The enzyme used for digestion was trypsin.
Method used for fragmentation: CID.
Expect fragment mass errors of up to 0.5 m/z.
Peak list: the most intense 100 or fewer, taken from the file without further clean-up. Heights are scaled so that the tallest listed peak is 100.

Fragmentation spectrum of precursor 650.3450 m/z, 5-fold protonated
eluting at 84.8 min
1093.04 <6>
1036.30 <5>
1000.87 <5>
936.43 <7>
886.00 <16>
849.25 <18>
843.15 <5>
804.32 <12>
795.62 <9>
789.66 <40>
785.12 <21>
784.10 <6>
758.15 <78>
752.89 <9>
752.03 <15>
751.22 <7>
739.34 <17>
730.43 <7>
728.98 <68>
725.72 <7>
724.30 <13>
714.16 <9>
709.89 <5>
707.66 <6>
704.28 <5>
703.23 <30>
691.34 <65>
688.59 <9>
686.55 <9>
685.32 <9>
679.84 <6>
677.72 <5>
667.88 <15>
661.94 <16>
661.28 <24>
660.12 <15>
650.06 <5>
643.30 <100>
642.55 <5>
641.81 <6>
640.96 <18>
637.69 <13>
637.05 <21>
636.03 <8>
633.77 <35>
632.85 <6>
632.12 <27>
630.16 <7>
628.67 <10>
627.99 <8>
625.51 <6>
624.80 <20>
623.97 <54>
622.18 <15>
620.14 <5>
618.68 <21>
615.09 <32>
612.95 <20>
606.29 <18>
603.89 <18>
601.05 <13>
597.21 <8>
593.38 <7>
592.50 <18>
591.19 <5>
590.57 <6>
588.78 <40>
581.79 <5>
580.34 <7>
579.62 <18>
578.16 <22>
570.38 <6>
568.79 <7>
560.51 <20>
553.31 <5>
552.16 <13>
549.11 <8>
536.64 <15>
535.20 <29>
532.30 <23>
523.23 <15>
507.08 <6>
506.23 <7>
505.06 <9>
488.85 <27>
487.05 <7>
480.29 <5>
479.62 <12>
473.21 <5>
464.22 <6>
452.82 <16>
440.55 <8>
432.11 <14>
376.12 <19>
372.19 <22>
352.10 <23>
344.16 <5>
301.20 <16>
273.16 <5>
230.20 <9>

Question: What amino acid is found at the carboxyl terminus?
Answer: K (lysine).

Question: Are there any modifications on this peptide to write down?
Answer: Affirmative: a TMT 6/10/11-plex tag on the N-terminus, a TMT 6/10/11-plex tag on K3, carbamidomethylation on C10, carbamidomethylation on C18 and a TMT 6/10/11-plex tag on K22.

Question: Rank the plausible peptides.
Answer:
  [TMT6plex]-AGK[TMT6plex]YEQAIQC[Carbamidomethyl]YTEAISLC[Carbamidomethyl]PTEK[TMT6plex] | 0.99

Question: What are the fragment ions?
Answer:
| m/z | ion |
|---|---|
| 273.16 | a1 |
| 301.20 | b1 |
| 376.12 | y1 |
| 488.85 | y6(2+) |
| 532.30 | y7(2+) |
| 588.78 | y8(2+) |
| 603.89 | b7(2+) |
| 606.29 | y3 |
| 703.23 | y4 |
| 704.28 | y4 isotope |
| 739.34 | y11(2+) |
| 886.00 | b11(2+) |
| 1093.04 | b15(2+) |

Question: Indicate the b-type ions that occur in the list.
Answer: b1, b7, b11 and b15.

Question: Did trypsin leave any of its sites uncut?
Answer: n = 1; after K3.

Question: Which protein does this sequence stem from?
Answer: Mitochondrial import receptor subunit TOM70 (Tomm70, Q9CZW5), residues 130 to 151; number of other genes with the same peptide: 1.

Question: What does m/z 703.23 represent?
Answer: That peak, m/z 703.23, is y4: the last 4 residues (PTEK), charge 1+.